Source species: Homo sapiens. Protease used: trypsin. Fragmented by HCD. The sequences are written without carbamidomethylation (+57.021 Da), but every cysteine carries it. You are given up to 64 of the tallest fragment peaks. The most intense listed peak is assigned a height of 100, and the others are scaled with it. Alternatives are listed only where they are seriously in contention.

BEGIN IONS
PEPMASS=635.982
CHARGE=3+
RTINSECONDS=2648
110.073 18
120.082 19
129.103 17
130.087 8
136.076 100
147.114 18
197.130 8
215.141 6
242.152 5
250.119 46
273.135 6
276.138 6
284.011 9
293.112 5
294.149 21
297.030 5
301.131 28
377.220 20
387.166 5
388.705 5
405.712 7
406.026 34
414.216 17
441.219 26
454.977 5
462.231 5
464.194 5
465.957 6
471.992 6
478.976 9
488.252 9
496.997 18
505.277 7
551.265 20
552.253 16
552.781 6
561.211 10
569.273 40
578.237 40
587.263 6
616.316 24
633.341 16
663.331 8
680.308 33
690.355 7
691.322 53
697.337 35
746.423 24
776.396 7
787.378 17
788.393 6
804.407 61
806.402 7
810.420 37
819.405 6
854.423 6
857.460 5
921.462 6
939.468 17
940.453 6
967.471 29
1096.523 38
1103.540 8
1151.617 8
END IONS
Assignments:
m/z 147.114: y1
m/z 294.149: y2
m/z 441.219: y3
m/z 569.273: y4
m/z 697.337: y5
m/z 810.420: y6
m/z 405.712: y6++
m/z 939.468: y7
m/z 578.237: b4
m/z 691.322: b5
m/z 804.407: b6
m/z 967.471: b7
m/z 1096.523: b8
m/z 129.103: y1-H2O
m/z 130.087: y1-NH3
m/z 276.138: y2-H2O
m/z 377.220: y3-CH4SO
m/z 505.277: y4-CH4SO
m/z 551.265: y4-H2O
m/z 552.253: y4-NH3
m/z 633.341: y5-CH4SO
m/z 680.308: y5-NH3
m/z 746.423: y6-CH4SO
m/z 921.462: y7-H2O
m/z 1151.617: y9-CH4SO
m/z 806.402: y12-NH3++
m/z 561.211: b4-NH3
m/z 787.378: b6-NH3
m/z 250.119: a2
m/z 663.331: a5
m/z 242.152: LQ internal
m/z 273.135: YH-CO internal
m/z 293.112: YE internal
m/z 301.131: YH internal
m/z 414.216: YHI internal
m/z 464.194: YYH internal
m/z 110.073: H immonium
m/z 120.082: F immonium
m/z 136.076: Y immonium
Best candidate: NYYHILYELQQFM(ox)K - secure
Elemental formula: C90H128N20O24S
Calculated monoisotopic mass: 1904.9131 Da
Matched intensity: 81%
Protein: Zinc finger FYVE domain-containing protein 26 (ZFYVE26, Q68DK2)
Protein positions: 2249-2262
Organism: Homo sapiens
Observed mass: 1904.924 Da